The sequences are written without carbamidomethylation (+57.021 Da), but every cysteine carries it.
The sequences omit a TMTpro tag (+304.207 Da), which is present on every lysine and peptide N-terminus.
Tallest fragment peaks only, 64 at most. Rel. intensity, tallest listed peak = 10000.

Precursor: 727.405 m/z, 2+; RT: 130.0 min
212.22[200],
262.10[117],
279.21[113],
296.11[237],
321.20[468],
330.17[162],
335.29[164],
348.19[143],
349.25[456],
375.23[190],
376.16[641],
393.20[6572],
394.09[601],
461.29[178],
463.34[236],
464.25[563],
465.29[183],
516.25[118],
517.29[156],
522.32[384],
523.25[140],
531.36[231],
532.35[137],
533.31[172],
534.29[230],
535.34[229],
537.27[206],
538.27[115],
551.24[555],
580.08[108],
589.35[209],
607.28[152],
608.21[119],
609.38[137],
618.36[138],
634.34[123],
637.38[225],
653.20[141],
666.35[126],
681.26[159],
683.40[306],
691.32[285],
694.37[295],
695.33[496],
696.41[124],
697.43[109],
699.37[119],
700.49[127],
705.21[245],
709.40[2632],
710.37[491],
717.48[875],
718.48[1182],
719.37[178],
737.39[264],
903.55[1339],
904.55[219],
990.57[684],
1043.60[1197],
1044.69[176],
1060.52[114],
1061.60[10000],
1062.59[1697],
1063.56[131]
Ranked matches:
  LVTVWSAPNY [0.99]
Formula: C63[13C]7H105N13[15N]2O18 | Calculated monoisotopic mass: 1452.7938 Da | Bond coverage: 5 of 9 | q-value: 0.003 | Precursor neutral mass: 1452.795 Da | Order not fixed by the main ion series: L1-V4, N9-Y10
Fragment ions:
* 296.11 = y2
* 376.16 = y3-NH3
* 393.20 = y3
* 394.09 = y3 iso1
* 464.25 = y4
* 465.29 = y4 iso1
* 534.29 = y5-NH3
* 551.24 = y5
* 717.48 = b4
* 718.48 = p-H2O++
* 737.39 = y6
* 903.55 = b5
* 904.55 = b5 iso1
* 990.57 = b6
* 1043.60 = b7-H2O
* 1044.69 = b7-H2O iso1
* 1061.60 = b7
* 1062.59 = b7 iso1

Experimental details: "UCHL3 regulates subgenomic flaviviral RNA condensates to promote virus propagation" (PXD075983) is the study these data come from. Material from Homo sapiens was analysed. Digestion of the proteins employed trypsin. Recorded with CID fragmentation (instrument: Q Exactive HF). Fragments were measured at unit resolution, so match them within 0.5 m/z.